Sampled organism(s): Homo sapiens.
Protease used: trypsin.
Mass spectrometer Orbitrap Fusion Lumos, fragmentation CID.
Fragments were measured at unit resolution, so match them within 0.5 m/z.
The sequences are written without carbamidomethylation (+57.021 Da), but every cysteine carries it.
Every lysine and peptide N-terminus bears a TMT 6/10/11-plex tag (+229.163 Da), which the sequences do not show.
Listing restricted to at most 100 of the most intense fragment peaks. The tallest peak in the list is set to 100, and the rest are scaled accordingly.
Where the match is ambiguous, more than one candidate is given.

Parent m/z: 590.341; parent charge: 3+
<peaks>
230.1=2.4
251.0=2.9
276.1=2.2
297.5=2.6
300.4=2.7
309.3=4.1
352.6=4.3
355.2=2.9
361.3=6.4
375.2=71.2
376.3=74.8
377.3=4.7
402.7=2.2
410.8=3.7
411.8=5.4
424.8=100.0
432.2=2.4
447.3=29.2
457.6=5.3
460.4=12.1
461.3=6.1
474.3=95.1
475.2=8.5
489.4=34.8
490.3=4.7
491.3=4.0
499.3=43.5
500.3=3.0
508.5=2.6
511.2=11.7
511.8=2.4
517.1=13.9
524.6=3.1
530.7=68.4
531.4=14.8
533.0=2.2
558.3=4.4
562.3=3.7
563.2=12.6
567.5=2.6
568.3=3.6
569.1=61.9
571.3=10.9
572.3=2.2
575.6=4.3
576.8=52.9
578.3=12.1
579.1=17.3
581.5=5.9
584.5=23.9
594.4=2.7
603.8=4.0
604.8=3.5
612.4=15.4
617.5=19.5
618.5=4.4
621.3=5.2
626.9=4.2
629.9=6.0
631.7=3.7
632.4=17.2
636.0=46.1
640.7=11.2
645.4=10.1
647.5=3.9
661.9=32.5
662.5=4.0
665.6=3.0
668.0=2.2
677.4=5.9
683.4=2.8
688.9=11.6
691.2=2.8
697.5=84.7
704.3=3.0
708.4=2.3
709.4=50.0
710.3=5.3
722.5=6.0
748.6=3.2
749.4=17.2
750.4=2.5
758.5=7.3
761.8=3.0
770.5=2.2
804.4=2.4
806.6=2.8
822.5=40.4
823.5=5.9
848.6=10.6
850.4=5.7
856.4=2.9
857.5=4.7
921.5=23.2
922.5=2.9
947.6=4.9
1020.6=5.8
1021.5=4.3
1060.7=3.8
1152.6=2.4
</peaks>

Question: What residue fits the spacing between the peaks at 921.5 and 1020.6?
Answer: The step is 99.1; valine (V) has residue mass 99.1 and matches it.

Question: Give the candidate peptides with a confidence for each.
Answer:
* PGDLHVVLDM[Oxidation]AK (prob. 0.99)

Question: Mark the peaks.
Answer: {"375.2": "b5^2+", "376.3": "y1", "377.3": "y1 isotope", "424.8": "b6^2+", "447.3": "y2", "474.3": "b7^2+", "499.3": "b3", "500.3": "b3 isotope", "511.2": "y7^2+", "530.7": "b8^2+", "584.5": "precursor-H2O^3+", "612.4": "b4", "636.0": "y9^2+", "661.9": "b10^2+", "688.9": "b11-H2O^2+ or b11-NH3^2+", "697.5": "b11^2+", "709.4": "y4", "710.3": "y4 isotope", "749.4": "b5", "750.4": "b5 isotope", "804.4": "y5-H2O", "822.5": "y5", "823.5": "y5 isotope", "848.6": "b6", "921.5": "y6", "922.5": "y6 isotope", "947.6": "b7", "1020.6": "y7", "1021.5": "y7 isotope", "1060.7": "b8"}

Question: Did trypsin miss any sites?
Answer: No site was missed.

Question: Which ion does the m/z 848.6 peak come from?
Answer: The signal at m/z 848.6 corresponds to b6, namely the first 6 residues (PGDLHV), charge 1+.